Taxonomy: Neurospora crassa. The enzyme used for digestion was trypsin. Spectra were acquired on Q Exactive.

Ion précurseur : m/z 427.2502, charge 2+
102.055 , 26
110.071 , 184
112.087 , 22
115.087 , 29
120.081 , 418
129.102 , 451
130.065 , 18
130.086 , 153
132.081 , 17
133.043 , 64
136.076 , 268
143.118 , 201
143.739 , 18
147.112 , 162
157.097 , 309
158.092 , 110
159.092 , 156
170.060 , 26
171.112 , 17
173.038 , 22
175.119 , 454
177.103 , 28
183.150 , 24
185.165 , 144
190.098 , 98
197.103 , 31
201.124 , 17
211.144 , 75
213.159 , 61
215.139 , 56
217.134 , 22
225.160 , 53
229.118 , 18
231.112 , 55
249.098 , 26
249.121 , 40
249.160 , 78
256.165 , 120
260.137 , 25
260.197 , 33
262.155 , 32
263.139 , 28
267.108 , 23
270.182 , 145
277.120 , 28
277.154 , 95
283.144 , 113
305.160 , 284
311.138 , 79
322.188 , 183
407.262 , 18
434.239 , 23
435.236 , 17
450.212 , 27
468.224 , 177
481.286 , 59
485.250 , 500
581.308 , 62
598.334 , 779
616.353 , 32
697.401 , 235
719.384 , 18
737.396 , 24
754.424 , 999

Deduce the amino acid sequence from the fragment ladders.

The 2+ precursor ion, m/z 427.2502, has neutral mass 852.486 Da.

The y series is read from the C-terminus and starts from water plus a proton (19.018):
y1 175.119: +156.101 = R
y2 322.188: +147.069 = F
y3 485.250: +163.062 = Y
y4 598.334: +113.084 = L/I
y5 697.401: +99.067 = V
y6 754.424: +57.023 = G
Intact peptide (MH+) less the final y ion: 99.07 = V

b series, N-terminal end first, starting from the mass of a proton (1.007):
b(n) 157.097: +156.090 = a gap that could be R, or G + V
b(n) 256.165: +99.068 = V

Spectrum assigned to VGVLYFR (calc. 852.486 Da). Note that the steps do not separate L from I.

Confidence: confident
Ion assignments: [(754.424, "y(6)+"), (598.334, "y(4)+"), (485.250, "y(3)+"), (175.119, "y(1)+"), (129.102, "a(2)+"), (120.081, "imm(F)"), (157.097, "b(2)+"), (305.160, "y(2)-NH3+"), (136.076, "imm(Y)"), (697.401, "y(5)+"), (322.188, "y(2)+"), (468.224, "y(3)-NH3+"), (270.182, "int(GVL)"), (185.165, "int(VL-CO)"), (256.165, "b(3)+"), (283.144, "int(YF-CO)"), (158.092, "y(1)-NH3+"), (277.154, "int(LY)"), (311.138, "int(YF)"), (249.160, "int(LY-CO)"), (581.308, "y(4)-NH3+"), (213.159, "int(VL)"), (737.396, "y(6)-NH3+"), (112.087, "imm(R-NH3)")]